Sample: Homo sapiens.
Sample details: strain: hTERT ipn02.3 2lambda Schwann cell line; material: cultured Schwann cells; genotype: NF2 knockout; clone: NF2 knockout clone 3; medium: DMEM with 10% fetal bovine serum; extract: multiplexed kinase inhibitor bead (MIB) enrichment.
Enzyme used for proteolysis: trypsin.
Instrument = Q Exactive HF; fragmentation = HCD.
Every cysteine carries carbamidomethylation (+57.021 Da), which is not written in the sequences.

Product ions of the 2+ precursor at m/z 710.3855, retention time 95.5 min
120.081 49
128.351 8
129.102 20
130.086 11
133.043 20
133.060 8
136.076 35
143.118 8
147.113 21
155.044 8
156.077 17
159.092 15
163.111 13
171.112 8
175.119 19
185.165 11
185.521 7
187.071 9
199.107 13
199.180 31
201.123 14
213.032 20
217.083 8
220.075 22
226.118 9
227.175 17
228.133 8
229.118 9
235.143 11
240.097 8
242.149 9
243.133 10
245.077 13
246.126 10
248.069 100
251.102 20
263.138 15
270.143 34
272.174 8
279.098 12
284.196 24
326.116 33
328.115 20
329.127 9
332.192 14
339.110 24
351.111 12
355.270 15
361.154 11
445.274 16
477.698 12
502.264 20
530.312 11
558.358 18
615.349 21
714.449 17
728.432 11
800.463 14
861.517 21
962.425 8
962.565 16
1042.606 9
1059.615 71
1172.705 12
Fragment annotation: 147.113: y1, 332.192: y3, 445.274: y4, 558.358: y5, 714.449: y7, 861.517: y8, 962.565: y9, 1059.615: y10, 530.312: y10 2+, 1172.705: y11, 248.069: b2, 361.154: b3, 129.102: y1-H2O, 130.086: y1-NH3, 220.075: a2, 284.196: IIG internal, 502.264: PTFGV internal, 615.349: PTFGVI internal, 120.081: F immonium, 133.043: C(cam) immonium
Proposed sequence: SCLPTFGVIIGQK, firm
PTMs: only the fixed ones
Elemental formula: C64H106N16O18S
Mass error: -1.9 ppm
Matched intensity: 46%
Bond coverage: 9 of 12
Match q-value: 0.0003
Order taken from the database: S1-C2, G7-V8, G11-Q12